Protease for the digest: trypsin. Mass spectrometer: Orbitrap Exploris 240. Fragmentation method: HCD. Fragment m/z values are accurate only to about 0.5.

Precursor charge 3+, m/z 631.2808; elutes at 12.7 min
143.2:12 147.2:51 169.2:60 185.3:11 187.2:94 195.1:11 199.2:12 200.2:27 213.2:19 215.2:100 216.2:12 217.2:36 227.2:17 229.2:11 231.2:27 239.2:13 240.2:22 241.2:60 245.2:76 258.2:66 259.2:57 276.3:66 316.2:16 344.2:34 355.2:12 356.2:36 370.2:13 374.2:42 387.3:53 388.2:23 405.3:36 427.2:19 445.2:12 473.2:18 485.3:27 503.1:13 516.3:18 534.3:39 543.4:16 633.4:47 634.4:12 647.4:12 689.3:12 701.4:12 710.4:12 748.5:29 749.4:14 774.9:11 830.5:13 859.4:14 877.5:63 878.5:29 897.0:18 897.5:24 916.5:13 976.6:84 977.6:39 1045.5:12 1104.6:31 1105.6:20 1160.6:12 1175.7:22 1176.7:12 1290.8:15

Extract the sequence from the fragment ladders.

The precursor appears at m/z 631.2808 with charge 3+; its neutral mass is 1890.821 Da.

Starting from water plus a proton (19.018), the y series reads from the C-terminus:
y1 147.2: +128.2 = K/Q
y2 276.3: +129.1 = E
y3 405.3: +129.0 = E
y4 534.3: +129.0 = E
y5 633.4: +99.1 = V
y6 748.5: +115.1 = D
y7 877.5: +129.0 = E
y8 976.6: +99.1 = V
y9 1104.6: +128.0 = K/Q
y10 1175.7: +71.1 = A
y11 1290.8: +115.1 = D
Whole peptide (MH+) minus the last y ion: 601.0 = a gap, not read here

b series (read from the N-terminus; start 1.007, a proton):
b2 215.2: +214.2 = a gap consistent with D + V, or L/I + T
b3 344.2: +129.0 = E
b4 473.2: +129.0 = E
b 916.5: +443.3 = a gap, not read here

From b 473.2, y 1290.8 and the neutral mass: 128.8 = E

From these steps alone: (214.2 Da)EEEDA(K/Q)VEDVEEE(K/Q).

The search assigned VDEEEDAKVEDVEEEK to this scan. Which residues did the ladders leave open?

214.2 Da is VD, whose residues add up to 214.095.
Whole peptide: calculated 1890.822 Da, measured 1890.821.

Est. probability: 99%
Interpreted peaks: [(215.2, "b2"), (187.2, "a2"), (976.6, "y8"), (258.2, "y2-H2O"), (276.3, "y2"), (877.5, "y7"), (147.2, "y1"), (633.4, "y5"), (977.6, "y8+i"), (534.3, "y4"), (405.3, "y3"), (344.2, "b3"), (1104.6, "y9"), (748.5, "y6"), (878.5, "y7+i"), (1175.7, "y10"), (1105.6, "y9+i"), (897.0, "y15(2+)"), (473.2, "b4"), (516.3, "y4-H2O"), (316.2, "a3"), (1290.8, "y11"), (749.4, "y6+i"), (859.4, "y7-H2O"), (830.5, "y14-H2O(2+)"), (916.5, "b8"), (701.4, "y12-H2O(2+)"), (1176.7, "y10+i"), (710.4, "y12(2+)"), (689.3, "a6"), (634.4, "y5+i"), (774.9, "y13(2+)")]